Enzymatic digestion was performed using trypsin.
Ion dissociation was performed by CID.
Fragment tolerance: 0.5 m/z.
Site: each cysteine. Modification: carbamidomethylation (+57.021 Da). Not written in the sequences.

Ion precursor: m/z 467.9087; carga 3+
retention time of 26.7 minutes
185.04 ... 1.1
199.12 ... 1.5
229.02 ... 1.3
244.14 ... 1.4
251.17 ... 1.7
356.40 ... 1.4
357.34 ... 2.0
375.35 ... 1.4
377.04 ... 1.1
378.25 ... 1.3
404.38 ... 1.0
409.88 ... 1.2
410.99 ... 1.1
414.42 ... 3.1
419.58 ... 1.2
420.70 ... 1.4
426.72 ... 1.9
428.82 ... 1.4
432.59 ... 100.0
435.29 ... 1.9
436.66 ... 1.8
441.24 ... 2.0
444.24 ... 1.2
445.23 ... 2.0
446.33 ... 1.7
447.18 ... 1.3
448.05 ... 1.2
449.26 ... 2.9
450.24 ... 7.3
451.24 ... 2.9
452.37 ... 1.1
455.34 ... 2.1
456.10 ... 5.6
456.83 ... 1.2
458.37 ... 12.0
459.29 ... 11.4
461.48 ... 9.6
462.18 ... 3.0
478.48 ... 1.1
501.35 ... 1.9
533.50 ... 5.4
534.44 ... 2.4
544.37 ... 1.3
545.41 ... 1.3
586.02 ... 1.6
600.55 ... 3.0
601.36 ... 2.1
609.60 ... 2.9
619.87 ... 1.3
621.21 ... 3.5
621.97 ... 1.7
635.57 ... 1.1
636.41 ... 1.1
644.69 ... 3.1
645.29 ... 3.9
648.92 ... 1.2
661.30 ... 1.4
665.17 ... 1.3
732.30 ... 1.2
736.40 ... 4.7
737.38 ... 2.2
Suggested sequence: IAQHGSFQSDLAK
Est. probability: 99%
PTMs: none; Chemical formula: C61H96N18O20; Calculated mass: 1400.7048 Da; Error: -0.4 ppm; Intensity explained: 5%; Precursor neutral mass: 1400.704 Da
Fragment annotation: 450.24 (b4), 451.24 (b4+i), 609.60 (y11²⁺)